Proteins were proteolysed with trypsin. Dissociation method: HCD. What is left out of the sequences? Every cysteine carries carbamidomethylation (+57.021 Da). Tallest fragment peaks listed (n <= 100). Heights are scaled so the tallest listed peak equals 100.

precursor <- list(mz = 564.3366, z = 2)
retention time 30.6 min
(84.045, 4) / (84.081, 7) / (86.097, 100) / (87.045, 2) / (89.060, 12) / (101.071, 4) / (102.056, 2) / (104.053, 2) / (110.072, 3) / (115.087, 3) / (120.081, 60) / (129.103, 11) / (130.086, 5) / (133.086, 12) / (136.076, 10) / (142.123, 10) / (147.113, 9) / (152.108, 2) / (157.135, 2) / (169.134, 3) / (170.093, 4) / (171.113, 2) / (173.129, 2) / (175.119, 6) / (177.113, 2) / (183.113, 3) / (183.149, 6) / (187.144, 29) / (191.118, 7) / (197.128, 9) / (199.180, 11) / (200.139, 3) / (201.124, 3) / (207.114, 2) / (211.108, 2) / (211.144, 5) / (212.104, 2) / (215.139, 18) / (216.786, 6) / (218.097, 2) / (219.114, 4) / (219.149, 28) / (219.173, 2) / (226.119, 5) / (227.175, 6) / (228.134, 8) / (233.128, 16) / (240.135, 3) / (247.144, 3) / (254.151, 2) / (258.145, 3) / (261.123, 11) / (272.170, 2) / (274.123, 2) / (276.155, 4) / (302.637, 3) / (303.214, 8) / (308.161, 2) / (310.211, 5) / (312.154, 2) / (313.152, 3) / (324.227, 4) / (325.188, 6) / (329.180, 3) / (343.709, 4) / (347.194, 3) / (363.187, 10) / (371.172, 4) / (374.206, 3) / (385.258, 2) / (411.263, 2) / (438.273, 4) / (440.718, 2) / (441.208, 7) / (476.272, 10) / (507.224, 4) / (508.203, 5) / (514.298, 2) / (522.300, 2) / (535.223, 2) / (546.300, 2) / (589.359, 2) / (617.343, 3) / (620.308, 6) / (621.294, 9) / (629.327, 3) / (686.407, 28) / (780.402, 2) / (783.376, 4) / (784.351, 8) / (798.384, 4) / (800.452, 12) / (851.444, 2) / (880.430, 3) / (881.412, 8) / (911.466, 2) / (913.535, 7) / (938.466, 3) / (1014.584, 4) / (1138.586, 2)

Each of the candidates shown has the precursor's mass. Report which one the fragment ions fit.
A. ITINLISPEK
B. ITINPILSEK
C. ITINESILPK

Choice B, ITINPILSEK. Matched b and y ion counts: 8 for A, 11 for B and 7 for C.

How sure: very strong
Interpreted peaks:
- 86.097: imm L/I
- 187.144: a2+
- 686.407: y6+
- 215.139: b2+
- 800.452: y7+
- 129.103: y1-H2O+
- 476.272: y4+
- 363.187: y3+
- 197.128: b2-H2O+
- 147.113: y1+
- 913.535: y8+
- 84.081: imm K-NH3
- 325.188: int(INP)
- 310.211: b3-H2O+
- 130.086: y1-NH3+
- 438.273: int(INPI)
- 1014.584: y9+
- 324.227: int(PIL)
- 84.045: imm E-H2O
- 276.155: y2+
- 343.709: y6++
- 329.180: int(TIN)
- 258.145: y2-H2O+
- 589.359: y5+
- 102.056: imm E
- 411.263: int(PILS)
Probably co-isolated: FVPYLCAEK (2+, m/z 563.78): b2+ 247.144, y3+ 347.194, y4+ 507.224, y5+ 620.308, y6+ 783.376